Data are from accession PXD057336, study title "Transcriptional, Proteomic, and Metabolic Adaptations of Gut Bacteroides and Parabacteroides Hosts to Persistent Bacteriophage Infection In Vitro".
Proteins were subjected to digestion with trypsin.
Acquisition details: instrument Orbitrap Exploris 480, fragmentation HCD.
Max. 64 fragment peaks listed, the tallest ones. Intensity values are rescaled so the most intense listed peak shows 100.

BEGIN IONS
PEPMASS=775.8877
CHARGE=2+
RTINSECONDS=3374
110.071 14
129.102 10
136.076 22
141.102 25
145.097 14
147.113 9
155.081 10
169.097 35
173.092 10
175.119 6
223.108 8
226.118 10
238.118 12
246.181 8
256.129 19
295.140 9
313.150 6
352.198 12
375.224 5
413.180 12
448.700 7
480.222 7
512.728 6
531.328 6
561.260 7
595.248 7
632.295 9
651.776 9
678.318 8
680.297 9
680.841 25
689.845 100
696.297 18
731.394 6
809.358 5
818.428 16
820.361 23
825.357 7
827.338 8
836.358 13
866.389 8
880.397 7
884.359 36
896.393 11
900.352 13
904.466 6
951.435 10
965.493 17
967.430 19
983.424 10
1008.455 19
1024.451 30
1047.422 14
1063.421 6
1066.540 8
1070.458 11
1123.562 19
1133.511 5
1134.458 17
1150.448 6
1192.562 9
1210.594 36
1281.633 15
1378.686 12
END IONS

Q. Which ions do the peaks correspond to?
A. y1 +K at 147.113, y2 +V at 246.181, y3 +E at 375.224, y7 at 731.394, y8 +S at 818.428, y9 +F at 965.493, y10 +T at 1066.540, y11 +G at 1123.562, y12 +S at 1210.594, y13 +A at 1281.633, y14 +P at 1378.686, y14²⁺ at 689.845, b2 +TA at 173.092, y1-H2O at 129.102, y14-H2O²⁺ at 680.841, b2-H2O at 155.081, a2 at 145.097, internal PAS-H2O at 238.118, internal PAS at 256.129, internal PASG at 313.150

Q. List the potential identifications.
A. TAPASGTFSAEGVEVK, confident, 99%
Probably co-isolated: TLHPDNM[Oxidation]AAGPASYGMTDTM[Oxidation]GR [z=3] - y1 at 175.119, b3 at 352.198, y4 at 480.222, y5 at 595.248, b6 at 678.318, y6 at 696.297, b7 at 825.357, y7 at 827.338, y8 at 884.359, b8 at 896.393, b9 at 967.430, b10 at 1024.451, y9 at 1047.422, y10 at 1134.458